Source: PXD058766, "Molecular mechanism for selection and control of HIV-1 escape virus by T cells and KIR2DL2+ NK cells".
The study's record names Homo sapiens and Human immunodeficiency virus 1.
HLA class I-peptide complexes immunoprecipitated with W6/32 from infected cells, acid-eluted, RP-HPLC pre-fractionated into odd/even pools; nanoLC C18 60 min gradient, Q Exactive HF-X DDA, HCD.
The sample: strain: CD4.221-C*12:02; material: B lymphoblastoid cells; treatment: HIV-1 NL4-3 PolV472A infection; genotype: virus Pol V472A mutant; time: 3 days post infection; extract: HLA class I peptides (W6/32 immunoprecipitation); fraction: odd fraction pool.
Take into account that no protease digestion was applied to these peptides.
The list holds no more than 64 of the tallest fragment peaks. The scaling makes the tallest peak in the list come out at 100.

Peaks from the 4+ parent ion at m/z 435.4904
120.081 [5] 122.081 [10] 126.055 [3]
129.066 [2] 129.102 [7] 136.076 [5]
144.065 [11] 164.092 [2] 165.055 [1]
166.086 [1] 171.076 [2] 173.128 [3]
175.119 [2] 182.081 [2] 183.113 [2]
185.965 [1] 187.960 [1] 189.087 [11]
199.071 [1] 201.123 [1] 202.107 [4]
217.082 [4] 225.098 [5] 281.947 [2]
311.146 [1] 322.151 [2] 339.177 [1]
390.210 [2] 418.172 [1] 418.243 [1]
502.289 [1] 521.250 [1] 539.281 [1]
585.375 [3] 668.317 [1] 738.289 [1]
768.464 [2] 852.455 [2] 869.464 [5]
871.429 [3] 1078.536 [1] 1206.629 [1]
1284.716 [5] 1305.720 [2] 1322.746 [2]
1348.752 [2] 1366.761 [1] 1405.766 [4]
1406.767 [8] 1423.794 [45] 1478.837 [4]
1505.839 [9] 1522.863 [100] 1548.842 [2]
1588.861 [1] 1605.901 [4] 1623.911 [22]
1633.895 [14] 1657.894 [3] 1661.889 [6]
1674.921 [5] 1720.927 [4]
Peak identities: 120.08 [F immonium]; 173.13 [internal-TV-CO]; 175.12 [y1]; 183.11 [internal-TV-H2O]; 189.09 [a2]; 199.07 [b2-H2O]; 201.12 [internal-TV]; 217.08 [b2]; 390.21 [y3]; 521.25 [y4]; 668.32 [y5]; 1305.72 [y10-NH3]; 1322.75 [y10]; 1406.77 [y11-NH3]; 1423.79 [y11]; 1505.84 [y12-NH3]; 1522.86 [y12]; 1605.90 [y13-H2O]; 1623.91 [y13]
ID: DTVTIRTRKFMTNR
P(correct): 99%
Lower-ranked matches: none found
Modified residues: none | Precursor error: +1.0 ppm | Backbone bonds with an ion: 8 of 13 | Protein: Small ribosomal subunit protein eS24 (RPS24, P62847) | Stretches of unproven order: I5-K9, T12-N13